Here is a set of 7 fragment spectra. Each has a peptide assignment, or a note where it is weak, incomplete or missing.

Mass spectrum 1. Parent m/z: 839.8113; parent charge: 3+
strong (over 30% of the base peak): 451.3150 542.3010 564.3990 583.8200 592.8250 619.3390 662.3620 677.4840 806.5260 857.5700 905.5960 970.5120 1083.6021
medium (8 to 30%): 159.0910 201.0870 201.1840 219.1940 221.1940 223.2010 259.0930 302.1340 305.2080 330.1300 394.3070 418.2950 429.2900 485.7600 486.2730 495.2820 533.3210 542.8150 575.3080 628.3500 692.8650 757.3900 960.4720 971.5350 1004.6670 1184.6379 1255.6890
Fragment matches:
| m/z | ion |
|---|---|
| 451.3150 | y1 |
| 564.3990 | y2 |
| 677.4840 | y3 |
| 806.5260 | y4 |
| 905.5960 | y5 |
| 1004.6670 | y6 |
| 418.2950 | b1 |
| 533.3210 | b2 |
| 662.3620 | b3 |
| 970.5120 | b6 |
| 1083.6021 | b7 |
| 1184.6379 | b8 |
| 1255.6890 | b9 |
| 201.0870 | int(AE) |
| 259.0930 | int(EE) |
| 302.1340 | int(TAE) |
| 330.1300 | int(AEE) |
Leading candidate: (itraq8)-LDEPPNLTAEEVVEILK(itraq8) (confident, 99%)

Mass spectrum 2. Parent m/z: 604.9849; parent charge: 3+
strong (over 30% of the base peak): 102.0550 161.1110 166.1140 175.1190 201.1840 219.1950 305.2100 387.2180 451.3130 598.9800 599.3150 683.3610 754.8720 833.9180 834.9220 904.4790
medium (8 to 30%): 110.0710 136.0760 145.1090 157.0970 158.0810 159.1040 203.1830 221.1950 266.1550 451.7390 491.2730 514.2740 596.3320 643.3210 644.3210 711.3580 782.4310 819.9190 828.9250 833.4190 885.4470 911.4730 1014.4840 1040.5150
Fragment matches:
| m/z | ion |
|---|---|
| 175.1190 | y1 |
| 166.1140 | y2^2+ |
| 266.1550 | y4^2+ |
| 387.2180 | y6^2+ |
| 451.7390 | y7^2+ |
| 711.3580 | y12^2+ |
| 596.3320 | b3 |
| 683.3610 | b4 |
| 782.4310 | b5 |
| 911.4730 | b6 |
| 1040.5150 | b7 |
| 819.9190 | b12^2+ |
| 514.2740 | y4-NH3 |
| 643.3210 | y5-NH3 |
| 885.4470 | y7-NH3 |
| 1014.4840 | y8-NH3 |
| 598.9800 | prec-H2O^3+ |
| 599.3150 | prec-NH3^3+ |
| 102.0550 | immonium E |
Leading candidate: (itraq8)-SGFSVEELEAERR (confident, 99%)

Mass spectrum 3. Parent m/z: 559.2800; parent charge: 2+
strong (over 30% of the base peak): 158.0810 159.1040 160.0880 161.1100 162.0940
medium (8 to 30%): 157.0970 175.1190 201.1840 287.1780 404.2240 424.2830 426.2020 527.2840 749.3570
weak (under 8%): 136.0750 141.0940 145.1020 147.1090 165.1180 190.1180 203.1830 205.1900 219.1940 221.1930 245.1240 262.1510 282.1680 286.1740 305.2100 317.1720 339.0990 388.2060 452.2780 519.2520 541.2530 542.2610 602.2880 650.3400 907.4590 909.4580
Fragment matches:
| m/z | ion |
|---|---|
| 175.1190 | y1 |
| 262.1510 | y2 |
| 404.2240 | y4 |
| 519.2520 | y5 |
| 452.2780 | b1 |
| 245.1240 | y2-NH3 |
| 602.2880 | y6-CH4SO |
| 424.2830 | a1 |
| 527.2840 | prec-CH4SO^2+ |
| 305.2100 | whole tag |
Leading candidate: (itraq8)-FM(ox)DAASR (probable, 90%)

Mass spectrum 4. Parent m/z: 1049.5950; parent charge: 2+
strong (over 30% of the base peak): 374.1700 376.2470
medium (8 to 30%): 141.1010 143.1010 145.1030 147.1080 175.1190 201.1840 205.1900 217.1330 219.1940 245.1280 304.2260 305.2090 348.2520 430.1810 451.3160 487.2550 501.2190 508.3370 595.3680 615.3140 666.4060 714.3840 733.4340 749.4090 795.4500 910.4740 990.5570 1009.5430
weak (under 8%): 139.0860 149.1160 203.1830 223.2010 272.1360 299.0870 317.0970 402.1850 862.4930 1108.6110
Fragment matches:
| m/z | ion |
|---|---|
| 451.3160 | y1 |
| 508.3370 | y2 |
| 595.3680 | y3 |
| 666.4060 | y4 |
| 795.4500 | y5 |
| 910.4740 | y6 |
| 1009.5430 | y7 |
| 1108.6110 | y8 |
| 376.2470 | b1 |
| 749.4090 | b4 |
| 862.4930 | b5 |
| 990.5570 | b6 |
| 348.2520 | a1 |
| 374.1700 | int(PFE) |
| 487.2550 | int(PFEI) |
| 615.3140 | int(PFEIQ) |
| 714.3840 | int(PFEIQV) |
| 305.2090 | whole tag |
Leading candidate: (itraq8)-APFEIQVVDEASGK(itraq8) (probable, 90%)

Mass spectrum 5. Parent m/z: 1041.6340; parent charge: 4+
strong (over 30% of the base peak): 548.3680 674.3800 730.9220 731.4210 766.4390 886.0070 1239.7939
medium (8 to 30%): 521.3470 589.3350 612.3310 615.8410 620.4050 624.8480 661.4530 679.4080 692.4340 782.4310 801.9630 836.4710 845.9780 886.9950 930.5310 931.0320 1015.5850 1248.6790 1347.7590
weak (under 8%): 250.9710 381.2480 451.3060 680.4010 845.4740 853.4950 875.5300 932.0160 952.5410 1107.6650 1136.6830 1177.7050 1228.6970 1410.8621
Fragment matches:
| m/z | ion |
|---|---|
| 548.3680 | y2 |
| 661.4530 | y3 |
| 521.3470 | y7^2+ |
| 1239.7939 | y9 |
| 620.4050 | y9^2+ |
| 679.4080 | b4 |
| 875.5300 | b6 |
| 1248.6790 | b10 |
| 1347.7590 | b11 |
| 381.2480 | int(LAVP) |
Leading candidate: (itraq8)-FGAVPVSNTAVLAASVALGLAGALADLAVPTPALVLPK(itraq8) (possible, 60%)

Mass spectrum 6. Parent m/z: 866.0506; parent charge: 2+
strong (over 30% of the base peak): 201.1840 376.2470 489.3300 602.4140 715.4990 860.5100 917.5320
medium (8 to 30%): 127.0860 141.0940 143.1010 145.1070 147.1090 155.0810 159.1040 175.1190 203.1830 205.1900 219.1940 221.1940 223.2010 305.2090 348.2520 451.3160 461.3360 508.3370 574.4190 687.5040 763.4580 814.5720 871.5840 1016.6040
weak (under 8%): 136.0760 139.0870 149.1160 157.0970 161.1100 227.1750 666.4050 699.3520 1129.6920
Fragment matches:
| m/z | ion |
|---|---|
| 451.3160 | y1 |
| 508.3370 | y2 |
| 666.4050 | y4 |
| 763.4580 | y5 |
| 860.5100 | y6 |
| 917.5320 | y7 |
| 1016.6040 | y8 |
| 1129.6920 | y9 |
| 376.2470 | b1 |
| 489.3300 | b2 |
| 602.4140 | b3 |
| 715.4990 | b4 |
| 814.5720 | b5 |
| 871.5840 | b6 |
| 348.2520 | a1 |
| 461.3360 | a2 |
| 574.4190 | a3 |
| 687.5040 | a4 |
| 127.0860 | int(GP-CO) |
| 155.0810 | int(GP) |
| 157.0970 | int(VG) |
| 227.1750 | int(LL) |
| 305.2090 | whole tag |
Leading candidate: (itraq8)-ALLLVGPPGTGK(itraq8) (confident, 99%)

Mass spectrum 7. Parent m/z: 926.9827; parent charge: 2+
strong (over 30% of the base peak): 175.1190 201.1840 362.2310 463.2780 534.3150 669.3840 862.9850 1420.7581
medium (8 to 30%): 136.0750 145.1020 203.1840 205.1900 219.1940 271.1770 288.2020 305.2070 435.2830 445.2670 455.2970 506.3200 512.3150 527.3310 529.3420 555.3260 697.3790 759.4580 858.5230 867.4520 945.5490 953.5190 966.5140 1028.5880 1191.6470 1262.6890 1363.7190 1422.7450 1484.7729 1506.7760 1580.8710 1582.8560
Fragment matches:
| m/z | ion |
|---|---|
| 175.1190 | y1 |
| 288.2020 | y2 |
| 529.3420 | y4 |
| 362.2310 | b1 |
| 463.2780 | b2 |
| 534.3150 | b3 |
| 697.3790 | b4 |
| 271.1770 | y2-NH3 |
| 512.3150 | y4-NH3 |
| 945.5490 | y8-CH4SO |
| 445.2670 | b2-H2O |
| 966.5140 | b7-CH4SO |
| 435.2830 | a2 |
| 506.3200 | a3 |
| 669.3840 | a4 |
| 136.0750 | immonium Y |
Leading candidate: (itraq8)-GTAYM(ox)SVFM(ox)QIIR (confident, 99%)

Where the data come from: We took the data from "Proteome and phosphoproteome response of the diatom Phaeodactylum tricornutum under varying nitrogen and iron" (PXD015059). Species: Phaeodactylum tricornutum. Digested with trypsin. Source instrument: LTQ Orbitrap Velos.